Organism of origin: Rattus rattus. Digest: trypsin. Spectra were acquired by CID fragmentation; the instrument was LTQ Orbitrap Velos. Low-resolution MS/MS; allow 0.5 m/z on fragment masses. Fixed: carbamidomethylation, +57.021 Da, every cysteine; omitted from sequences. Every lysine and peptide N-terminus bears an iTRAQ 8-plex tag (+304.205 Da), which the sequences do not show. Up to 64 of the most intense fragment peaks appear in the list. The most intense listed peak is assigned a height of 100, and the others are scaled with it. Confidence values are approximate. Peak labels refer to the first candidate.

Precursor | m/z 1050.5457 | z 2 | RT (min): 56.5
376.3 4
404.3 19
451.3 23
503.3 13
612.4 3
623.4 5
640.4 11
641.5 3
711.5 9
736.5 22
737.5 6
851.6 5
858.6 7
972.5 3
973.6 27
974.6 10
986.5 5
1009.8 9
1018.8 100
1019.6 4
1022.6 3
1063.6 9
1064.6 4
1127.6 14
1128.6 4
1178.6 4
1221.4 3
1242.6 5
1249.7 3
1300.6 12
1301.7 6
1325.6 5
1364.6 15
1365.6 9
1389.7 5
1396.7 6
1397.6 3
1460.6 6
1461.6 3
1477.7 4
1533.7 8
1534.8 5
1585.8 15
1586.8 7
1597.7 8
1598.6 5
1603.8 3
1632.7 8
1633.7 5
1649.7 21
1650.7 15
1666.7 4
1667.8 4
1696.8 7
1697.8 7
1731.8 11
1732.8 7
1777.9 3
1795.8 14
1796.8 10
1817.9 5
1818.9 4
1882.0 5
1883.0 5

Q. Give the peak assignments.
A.
| m/z | ion |
|---|---|
| 376.3 | a(1) |
| 404.3 | b(1) |
| 451.3 | y(1) |
| 503.3 | b(2) |
| 612.4 | a(3) |
| 623.4 | y(3) |
| 640.4 | b(3) |
| 641.5 | b(3) M+1 |
| 711.5 | b(4) |
| 736.5 | y(4) |
| 737.5 | y(4) M+1 |
| 851.6 | y(5) |
| 858.6 | b(5) |
| 973.6 | b(6) |
| 974.6 | b(6) M+1 |
| 1127.6 | y(7) |
| 1128.6 | y(7) M+1 |
| 1242.6 | y(8) |
| 1249.7 | b(8) |
| 1364.6 | b(9) |
| 1365.6 | b(9) M+1 |
| 1389.7 | y(9) |
| 1460.6 | y(10) |
| 1461.6 | y(10) M+1 |
| 1477.7 | b(10) |
| 1534.8 | b(11) |
| 1597.7 | y(11) |
| 1598.6 | y(11) M+1 |
| 1632.7 | b(12)-NH3 |
| 1633.7 | b(12)-NH3 M+1 |
| 1649.7 | b(12) |
| 1650.7 | b(12) M+1 |
| 1696.8 | y(12) |
| 1697.8 | y(12) M+1 |

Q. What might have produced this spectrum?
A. VVHAFDM[Oxidation]EDLGDK
Match confidence: confident, 99%

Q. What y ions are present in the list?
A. y1, y3, y4, y5, y7, y8, y9, y10, y11 and y12.

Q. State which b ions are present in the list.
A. b1, b2, b3, b4, b5, b6, b8, b9, b10, b11 and b12.

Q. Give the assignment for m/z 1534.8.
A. m/z 1534.8 is assigned as b(11), that is, the first 11 residues (VVHAFDMEDLG), charge 1+.

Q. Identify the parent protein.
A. CDGSH iron-sulfur domain-containing protein 1 (Cisd1, B0K020, Rattus norvegicus), residues 56 to 68.